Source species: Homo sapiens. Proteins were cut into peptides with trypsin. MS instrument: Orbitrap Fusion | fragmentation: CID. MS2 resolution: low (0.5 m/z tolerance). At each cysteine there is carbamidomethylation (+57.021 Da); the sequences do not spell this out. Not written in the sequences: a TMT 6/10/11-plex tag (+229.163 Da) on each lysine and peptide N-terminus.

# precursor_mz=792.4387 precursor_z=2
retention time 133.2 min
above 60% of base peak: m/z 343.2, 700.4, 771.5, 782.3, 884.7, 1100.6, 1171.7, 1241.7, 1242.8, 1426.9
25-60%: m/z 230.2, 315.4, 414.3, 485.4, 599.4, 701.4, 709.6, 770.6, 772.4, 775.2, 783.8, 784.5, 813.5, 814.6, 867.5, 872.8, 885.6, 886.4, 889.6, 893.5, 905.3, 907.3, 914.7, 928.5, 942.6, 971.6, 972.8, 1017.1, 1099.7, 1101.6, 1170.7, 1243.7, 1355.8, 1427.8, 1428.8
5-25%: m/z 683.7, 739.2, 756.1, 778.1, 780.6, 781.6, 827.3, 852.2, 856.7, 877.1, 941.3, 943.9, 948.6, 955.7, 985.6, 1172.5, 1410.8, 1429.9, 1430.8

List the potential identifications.
  LAANTIASFSGFR - confident, 99%

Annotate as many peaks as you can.
y6 at 700.4, y7 at 771.5, y9 at 985.6, y10 at 1099.7, y11 at 1170.7, y12 at 1241.7, b1 at 343.2, b2 at 414.3, b3 at 485.4, b4 at 599.4, b6 at 813.5, b8 at 971.6, a1 at 315.4, b7 or y8 at 884.7, parent-H2O 2+ at 783.8, y6 M+1 at 701.4, y7 M+1 at 772.4